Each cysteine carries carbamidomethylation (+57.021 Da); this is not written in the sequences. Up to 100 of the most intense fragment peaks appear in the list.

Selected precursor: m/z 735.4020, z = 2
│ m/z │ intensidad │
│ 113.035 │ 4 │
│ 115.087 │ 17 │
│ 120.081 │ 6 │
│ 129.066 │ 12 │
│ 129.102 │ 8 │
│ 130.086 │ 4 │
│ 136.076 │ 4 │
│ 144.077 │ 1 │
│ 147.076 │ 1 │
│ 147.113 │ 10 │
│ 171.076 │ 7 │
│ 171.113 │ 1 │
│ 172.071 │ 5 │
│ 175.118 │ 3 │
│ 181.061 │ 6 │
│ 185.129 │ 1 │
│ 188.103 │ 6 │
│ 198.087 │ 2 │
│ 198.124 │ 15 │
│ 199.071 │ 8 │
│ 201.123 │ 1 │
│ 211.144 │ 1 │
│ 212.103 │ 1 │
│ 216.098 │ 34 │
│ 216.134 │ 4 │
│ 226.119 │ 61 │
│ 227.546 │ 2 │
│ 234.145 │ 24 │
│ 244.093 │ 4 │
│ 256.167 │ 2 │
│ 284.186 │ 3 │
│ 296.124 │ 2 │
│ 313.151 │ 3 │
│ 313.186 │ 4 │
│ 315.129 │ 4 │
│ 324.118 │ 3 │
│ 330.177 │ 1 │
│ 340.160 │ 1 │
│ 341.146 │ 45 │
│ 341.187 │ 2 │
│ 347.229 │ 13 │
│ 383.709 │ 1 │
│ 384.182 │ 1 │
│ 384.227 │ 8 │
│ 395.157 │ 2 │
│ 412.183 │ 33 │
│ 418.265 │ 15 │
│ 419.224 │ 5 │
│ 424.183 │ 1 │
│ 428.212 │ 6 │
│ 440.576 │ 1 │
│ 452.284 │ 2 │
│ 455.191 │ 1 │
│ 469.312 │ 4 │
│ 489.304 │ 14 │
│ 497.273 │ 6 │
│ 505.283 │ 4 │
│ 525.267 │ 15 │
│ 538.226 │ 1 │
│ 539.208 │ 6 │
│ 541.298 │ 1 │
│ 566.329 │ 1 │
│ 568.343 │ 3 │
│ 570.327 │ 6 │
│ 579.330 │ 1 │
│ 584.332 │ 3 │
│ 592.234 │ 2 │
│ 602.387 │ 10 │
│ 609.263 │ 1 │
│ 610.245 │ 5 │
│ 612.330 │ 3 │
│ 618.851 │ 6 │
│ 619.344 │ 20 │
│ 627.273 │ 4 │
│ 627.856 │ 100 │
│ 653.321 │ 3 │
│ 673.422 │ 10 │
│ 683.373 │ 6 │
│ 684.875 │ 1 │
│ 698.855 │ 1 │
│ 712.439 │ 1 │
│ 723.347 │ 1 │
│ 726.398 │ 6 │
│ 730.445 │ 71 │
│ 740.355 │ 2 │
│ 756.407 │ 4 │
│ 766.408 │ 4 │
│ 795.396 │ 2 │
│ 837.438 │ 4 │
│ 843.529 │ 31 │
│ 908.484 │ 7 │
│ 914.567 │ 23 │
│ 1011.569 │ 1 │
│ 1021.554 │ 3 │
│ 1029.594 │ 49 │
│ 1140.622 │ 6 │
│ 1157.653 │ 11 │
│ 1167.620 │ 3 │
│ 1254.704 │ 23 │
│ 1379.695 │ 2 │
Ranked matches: {"TNPQDAIGALAALSK": "confident"}
Modifications: none
Chemical formula: C63H108N18O22
Monoisotopic mass: 1468.7886 Da
Error: +0.6 ppm
Explained intensity: 83%
Protein: Lactonizing lipase (MXAN_5522, Q1D108)
Protein positions: 186-200
Protein's organism: Myxococcus xanthus
Precursor neutral mass: 1468.789 Da
Residues whose order the peaks leave open: none
Annotated peaks:
y13++: 627.856
y8: 730.445
internal-PQ: 226.119
y11: 1029.594
internal-PQD: 341.146
b2: 216.098
internal-PQDA: 412.183
y9: 843.529
y2: 234.145
y10: 914.567
y13: 1254.704
y13-NH3++: 619.344
y4: 418.265
internal-PQDAI: 525.267
internal-PQ-CO: 198.124
y5: 489.304
y3: 347.229
internal-GA: 129.066
y12: 1157.653
y1: 147.113
y7: 673.422
y6: 602.387
b2-NH3: 199.071
y1-H2O: 129.102
p-H2O++: 726.398
y12-H2O++: 570.327
b5-NH3: 539.208
y12-NH3: 1140.622
y13-H2O++: 618.851
internal-QDAI: 428.212
a2: 188.103
b6-NH3: 610.245
y1-NH3: 130.086
internal-AIGA: 313.186
internal-QD: 244.093
y2-H2O: 216.134
b6: 627.273
internal-QDA: 315.129
b3: 313.151
internal-ALA: 256.167
b2-H2O: 198.087
b3-NH3: 296.124
b7: 740.355
internal-IG: 171.113
internal-NPQD: 455.191
internal-LS: 201.123
internal-NP: 212.103
internal-AI: 185.129
y12++: 579.330
y14++: 684.875
b5-H2O: 538.226
b4-NH3: 424.183
y8-H2O: 712.439
b6-H2O: 609.263
internal-NPQ: 340.160

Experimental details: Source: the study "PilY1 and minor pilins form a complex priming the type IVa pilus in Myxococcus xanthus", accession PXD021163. The sample under study is from Myxococcus xanthus DK 1622. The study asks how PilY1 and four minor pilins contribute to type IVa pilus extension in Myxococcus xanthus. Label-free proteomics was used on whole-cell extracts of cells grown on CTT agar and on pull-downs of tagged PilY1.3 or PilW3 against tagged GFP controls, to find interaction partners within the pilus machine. Sample details: strain: DK1622 derivative. The protease here was trypsin. The instrument used was Q Exactive.